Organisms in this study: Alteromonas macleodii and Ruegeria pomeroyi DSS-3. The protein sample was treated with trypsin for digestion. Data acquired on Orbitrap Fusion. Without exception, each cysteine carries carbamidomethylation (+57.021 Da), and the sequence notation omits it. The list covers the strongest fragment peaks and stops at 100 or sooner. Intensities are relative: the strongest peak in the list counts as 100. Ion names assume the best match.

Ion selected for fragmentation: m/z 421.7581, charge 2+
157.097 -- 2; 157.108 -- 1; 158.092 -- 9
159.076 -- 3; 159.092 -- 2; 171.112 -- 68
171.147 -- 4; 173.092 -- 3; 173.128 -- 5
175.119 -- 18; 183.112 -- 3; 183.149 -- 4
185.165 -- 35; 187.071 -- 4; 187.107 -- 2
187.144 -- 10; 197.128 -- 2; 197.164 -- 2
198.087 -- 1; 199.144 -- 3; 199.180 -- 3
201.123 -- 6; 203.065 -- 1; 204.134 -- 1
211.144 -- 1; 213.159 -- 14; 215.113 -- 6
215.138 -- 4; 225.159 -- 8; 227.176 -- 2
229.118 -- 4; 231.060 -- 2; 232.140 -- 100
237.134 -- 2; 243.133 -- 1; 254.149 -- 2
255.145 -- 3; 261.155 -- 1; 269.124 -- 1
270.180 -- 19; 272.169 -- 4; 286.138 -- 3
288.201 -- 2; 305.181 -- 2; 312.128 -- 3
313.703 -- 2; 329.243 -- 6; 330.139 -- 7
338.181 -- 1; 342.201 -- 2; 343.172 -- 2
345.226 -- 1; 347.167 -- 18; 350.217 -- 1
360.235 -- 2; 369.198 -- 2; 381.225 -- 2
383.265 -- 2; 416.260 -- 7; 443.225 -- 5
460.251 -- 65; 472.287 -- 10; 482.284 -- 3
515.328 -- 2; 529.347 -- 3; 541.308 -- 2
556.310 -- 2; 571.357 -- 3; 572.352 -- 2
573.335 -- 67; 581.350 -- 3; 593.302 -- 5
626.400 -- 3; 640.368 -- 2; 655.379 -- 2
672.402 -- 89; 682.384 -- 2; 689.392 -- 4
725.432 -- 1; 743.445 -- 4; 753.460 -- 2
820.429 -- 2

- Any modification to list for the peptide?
  No reportable modification.

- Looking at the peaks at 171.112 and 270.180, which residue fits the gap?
  The observed gap, 99.068, agrees with the residue mass of valine (V), 99.068.

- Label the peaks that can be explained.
  175.119 = y(1), 232.140 = y(2), 347.167 = y(3), 460.251 = y(4), 573.335 = y(5), 672.402 = y(6), 171.112 = b(2), 270.180 = b(3), 383.265 = b(4), 157.108 = y(1)-H2O, 158.092 = y(1)-NH3, 215.113 = y(2)-NH3, 330.139 = y(3)-NH3, 443.225 = y(4)-NH3, 556.310 = y(5)-NH3, 655.379 = y(6)-NH3, 753.460 = y(7)-H2O, 185.165 = internal VI-CO, 199.144 = internal VV, 199.180 = internal IL-CO, 201.123 = internal LD-CO, 213.159 = internal VI, 227.176 = internal IL, 229.118 = internal LD, 286.138 = internal LDG, 342.201 = internal ILD

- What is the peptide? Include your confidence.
  AVVILDGR, 85%

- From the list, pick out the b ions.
  b2, b3 and b4.

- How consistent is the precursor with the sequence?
  Theory gives m/z 421.7584; the error is then -0.6 ppm.

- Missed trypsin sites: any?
  Missed cleavages: none.